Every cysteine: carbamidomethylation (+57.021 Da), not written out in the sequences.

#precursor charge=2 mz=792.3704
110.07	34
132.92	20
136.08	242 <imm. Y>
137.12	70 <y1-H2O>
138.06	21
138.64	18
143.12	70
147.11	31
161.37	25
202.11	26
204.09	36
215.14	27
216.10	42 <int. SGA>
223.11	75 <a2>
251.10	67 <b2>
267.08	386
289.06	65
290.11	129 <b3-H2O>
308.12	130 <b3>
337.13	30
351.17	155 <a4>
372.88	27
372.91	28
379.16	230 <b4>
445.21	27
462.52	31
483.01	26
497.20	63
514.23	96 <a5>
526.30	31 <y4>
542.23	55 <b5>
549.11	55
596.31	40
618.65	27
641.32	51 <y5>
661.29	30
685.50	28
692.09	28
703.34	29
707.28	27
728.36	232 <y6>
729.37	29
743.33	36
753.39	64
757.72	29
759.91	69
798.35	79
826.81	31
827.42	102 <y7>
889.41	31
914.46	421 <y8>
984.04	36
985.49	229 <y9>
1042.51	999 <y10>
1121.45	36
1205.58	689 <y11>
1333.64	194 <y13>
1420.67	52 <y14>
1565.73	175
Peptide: YSGAYGASVSDEELK(+8), very strong
Molecular formula: C62[13C]6H102N14[15N]2O27
Precursor error: +1.3 ppm
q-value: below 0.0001
Organism: Homo sapiens
Order not fixed by the main ion series: E12-K15

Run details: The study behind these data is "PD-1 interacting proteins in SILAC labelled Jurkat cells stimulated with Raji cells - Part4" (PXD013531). Derived from Homo sapiens. Sample conditions: strain: Jurkat T cells with heavy-labelled Raji B cells; material: PD-1-OST affinity-purified complexes from cell lysate; extract: Strep-Tactin affinity purification. The proteins underwent trypsin digestion. Spectrometer: Orbitrap Fusion Lumos. Fragment m/z values are singly charged equivalents where a charge could be assigned, and as recorded otherwise.